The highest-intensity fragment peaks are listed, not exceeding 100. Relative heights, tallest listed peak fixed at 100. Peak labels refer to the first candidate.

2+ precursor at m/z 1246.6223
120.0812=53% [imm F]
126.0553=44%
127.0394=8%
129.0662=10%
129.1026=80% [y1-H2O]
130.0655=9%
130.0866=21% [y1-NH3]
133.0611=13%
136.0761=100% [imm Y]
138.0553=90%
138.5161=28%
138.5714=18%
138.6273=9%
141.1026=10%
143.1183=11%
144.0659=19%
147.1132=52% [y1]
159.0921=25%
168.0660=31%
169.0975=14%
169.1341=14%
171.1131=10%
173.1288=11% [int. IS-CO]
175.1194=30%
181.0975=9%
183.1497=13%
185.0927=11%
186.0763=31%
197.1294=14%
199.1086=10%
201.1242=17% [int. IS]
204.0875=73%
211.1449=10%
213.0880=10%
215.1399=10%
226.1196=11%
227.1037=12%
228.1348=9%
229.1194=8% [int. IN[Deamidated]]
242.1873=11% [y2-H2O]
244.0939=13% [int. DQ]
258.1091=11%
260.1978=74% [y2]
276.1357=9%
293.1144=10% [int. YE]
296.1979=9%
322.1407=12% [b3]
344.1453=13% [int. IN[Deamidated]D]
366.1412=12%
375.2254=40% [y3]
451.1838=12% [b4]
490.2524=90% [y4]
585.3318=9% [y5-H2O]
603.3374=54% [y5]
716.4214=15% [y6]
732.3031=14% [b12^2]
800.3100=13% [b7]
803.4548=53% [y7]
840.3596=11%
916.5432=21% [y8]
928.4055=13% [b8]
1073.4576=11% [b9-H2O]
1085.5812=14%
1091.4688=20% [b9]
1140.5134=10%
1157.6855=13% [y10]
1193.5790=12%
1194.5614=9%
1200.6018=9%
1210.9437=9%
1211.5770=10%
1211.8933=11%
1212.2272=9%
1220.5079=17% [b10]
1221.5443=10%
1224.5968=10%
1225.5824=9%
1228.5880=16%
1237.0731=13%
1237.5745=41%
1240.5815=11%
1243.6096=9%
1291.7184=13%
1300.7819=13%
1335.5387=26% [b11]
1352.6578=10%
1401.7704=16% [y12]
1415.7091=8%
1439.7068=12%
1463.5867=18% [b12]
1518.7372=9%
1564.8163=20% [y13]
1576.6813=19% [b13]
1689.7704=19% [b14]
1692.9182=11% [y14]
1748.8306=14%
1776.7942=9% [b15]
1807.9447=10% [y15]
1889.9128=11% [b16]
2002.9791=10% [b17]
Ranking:
  TGYESFDKYEDQIISIIN[Deamidated]DLK (prob. 0.99)
PTMs: deamidation on N18
Chemical formula: C112H170N24O40
Calculated mass: 2491.2006 Da
Matched intensity: 52%
Bond coverage: 17 of 20
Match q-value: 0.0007
Stretches of unproven order: T1-Y3, S5-F6

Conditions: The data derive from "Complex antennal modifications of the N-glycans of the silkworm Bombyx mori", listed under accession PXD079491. The sample analysed here came from Bombyx mori. Conditions of this sample: extract: HILIC glycopeptide enrichment, trypsin in-solution digest. The sample was digested using trypsin. Spectra were acquired by HCD fragmentation; the instrument was Q Exactive HF.